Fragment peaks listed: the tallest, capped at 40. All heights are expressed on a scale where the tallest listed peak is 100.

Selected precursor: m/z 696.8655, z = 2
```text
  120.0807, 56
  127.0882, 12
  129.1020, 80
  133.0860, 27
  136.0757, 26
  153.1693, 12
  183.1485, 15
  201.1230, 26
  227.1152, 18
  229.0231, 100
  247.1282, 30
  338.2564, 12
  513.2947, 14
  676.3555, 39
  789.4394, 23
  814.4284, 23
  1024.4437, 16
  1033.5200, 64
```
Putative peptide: KAALEYLEDIDL
Probability correct: 0.90
Modifications: none
Formula: C63H101N13O22
Error: -1.4 ppm
Intensity explained: 33%
Backbone bonds with an ion: 5 of 11
Protein: Peroxiredoxin-like 2A (PRXL2A, Q9BRX8)
Precursor neutral mass: 1391.716 Da
Residues the ladder does not order: K1-E5, E8-D9, D11-L12
Peak labels: 1033.5200 -> b9; 676.3555 -> b6; 247.1282 -> y2; 136.0757 -> imm Y; 789.4394 -> b7; 513.2947 -> b5

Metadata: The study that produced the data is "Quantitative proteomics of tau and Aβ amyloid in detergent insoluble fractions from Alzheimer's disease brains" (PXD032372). The sample derives from Homo sapiens. Sample conditions: material: frontal cortex; clinical group: Alzheimer's disease. Protease for the digest: Lys-N. Recorded with HCD fragmentation (instrument: Orbitrap Eclipse).